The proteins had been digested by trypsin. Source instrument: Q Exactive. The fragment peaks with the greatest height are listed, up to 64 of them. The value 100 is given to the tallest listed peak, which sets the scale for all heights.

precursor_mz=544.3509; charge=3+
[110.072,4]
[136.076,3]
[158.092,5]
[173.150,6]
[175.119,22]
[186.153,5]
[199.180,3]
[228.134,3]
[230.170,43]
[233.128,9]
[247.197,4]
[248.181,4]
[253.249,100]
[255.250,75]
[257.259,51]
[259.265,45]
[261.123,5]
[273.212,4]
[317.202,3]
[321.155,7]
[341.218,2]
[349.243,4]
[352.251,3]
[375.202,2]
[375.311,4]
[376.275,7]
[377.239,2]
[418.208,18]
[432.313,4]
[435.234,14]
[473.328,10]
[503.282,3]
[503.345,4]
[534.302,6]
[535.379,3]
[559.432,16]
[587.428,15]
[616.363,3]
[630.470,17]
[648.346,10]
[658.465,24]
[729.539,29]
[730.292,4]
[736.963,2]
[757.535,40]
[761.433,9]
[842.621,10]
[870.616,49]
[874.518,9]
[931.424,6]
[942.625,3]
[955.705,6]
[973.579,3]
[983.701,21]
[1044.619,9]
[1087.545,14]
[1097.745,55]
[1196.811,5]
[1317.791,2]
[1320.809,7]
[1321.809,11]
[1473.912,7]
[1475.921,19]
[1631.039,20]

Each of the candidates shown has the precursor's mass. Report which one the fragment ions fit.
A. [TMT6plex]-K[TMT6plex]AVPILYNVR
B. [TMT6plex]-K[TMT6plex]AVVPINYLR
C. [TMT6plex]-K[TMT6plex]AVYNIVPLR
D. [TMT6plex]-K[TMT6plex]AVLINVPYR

Answer D: [TMT6plex]-K[TMT6plex]AVLINVPYR.

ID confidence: 0.99
Peak labels: 175.119 (y1), 435.234 (y3), 534.302 (y4), 648.346 (y5), 761.433 (y6), 874.518 (y7), 973.579 (y8), 1044.619 (y9), 587.428 (b1), 658.465 (b2), 757.535 (b3), 870.616 (b4), 983.701 (b5), 1097.745 (b6), 1196.811 (b7), 158.092 (y1-17), 321.155 (y2-17), 418.208 (y3-17), 559.432 (a1), 630.470 (a2), 729.539 (a3), 842.621 (a4), 955.705 (a5), 1631.039 (prec), 228.134 (internal-IN), 233.128 (internal-PY-28), 261.123 (internal-PY), 341.218 (internal-LIN), 136.076 (imm Y), 230.170 (cleaved tag)